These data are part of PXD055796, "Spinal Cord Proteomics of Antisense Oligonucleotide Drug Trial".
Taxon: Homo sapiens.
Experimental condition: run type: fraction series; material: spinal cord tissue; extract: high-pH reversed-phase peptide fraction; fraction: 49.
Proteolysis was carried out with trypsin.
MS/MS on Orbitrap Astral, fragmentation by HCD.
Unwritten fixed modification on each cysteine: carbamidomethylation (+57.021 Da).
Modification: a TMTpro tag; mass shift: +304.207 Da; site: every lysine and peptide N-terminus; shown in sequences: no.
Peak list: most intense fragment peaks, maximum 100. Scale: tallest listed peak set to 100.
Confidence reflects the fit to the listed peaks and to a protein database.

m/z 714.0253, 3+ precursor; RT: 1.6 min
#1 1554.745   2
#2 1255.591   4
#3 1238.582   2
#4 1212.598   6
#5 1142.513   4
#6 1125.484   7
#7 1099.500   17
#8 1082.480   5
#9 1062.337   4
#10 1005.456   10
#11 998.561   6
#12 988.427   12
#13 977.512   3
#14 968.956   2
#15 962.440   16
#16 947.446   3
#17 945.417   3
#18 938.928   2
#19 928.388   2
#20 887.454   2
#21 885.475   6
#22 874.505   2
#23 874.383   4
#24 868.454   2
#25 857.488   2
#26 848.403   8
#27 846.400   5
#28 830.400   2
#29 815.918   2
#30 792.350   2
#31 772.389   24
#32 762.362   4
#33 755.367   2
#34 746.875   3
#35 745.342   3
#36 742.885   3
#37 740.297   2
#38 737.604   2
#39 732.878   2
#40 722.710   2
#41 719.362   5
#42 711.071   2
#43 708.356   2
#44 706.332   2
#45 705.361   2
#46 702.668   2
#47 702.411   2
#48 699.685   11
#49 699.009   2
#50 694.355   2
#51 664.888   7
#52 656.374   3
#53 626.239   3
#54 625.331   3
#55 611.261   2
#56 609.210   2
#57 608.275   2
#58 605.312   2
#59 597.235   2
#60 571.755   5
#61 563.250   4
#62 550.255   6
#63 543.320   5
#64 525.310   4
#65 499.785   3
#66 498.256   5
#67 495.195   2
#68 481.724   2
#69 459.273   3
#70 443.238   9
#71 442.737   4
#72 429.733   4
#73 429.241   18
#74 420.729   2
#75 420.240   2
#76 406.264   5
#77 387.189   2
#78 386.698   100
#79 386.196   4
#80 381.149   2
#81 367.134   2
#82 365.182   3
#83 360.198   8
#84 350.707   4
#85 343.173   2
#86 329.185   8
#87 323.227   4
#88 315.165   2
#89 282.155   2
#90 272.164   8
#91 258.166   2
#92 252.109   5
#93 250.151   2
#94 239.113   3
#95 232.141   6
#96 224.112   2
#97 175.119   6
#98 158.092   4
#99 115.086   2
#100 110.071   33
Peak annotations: 175.119 y1+, 232.141 y2+, 360.198 y3+, 762.362 y6+, 1005.456 y8+, 1142.513 y9+, 571.755 y9++, 1255.591 y10+, 406.264 b1+, 543.320 b2+, 272.164 b2++, 329.185 b3++, 772.389 b4+, 386.698 b4++, 885.475 b5+, 443.238 b5++, 998.561 b6+, 499.785 b6++, 625.331 b8++, 746.875 b10++, 158.092 y1-NH3+, 343.173 y3-NH3+, 745.342 y6-NH3+, 874.383 y7-NH3+, 988.427 y8-NH3+, 1125.484 y9-NH3+, 563.250 y9-NH3++, 1238.582 y10-NH3+, 525.310 b2-H2O+, 755.367 b4-NH3+, 868.454 b5-NH3+, 708.356 p-NH3+++, 224.112 internal HN-CO, 252.109 internal HN, 367.134 internal HND, 381.149 internal HNE, 495.195 internal HNEN, 110.071 Imm-H
Assignment: THNDIIHNENMR(+0.98)QGR, probability 90%
PTMs: citrullination on R12
Elemental formula: C81[13C]7H143N29[15N]2O29S
Calculated mass: 2139.0564 Da
Intensity explained: 59%
From protein: Ezrin (EZR, P15311)
Residues: 548-562
Protein's organism: Homo sapiens
Stretches of unproven order: M11-R12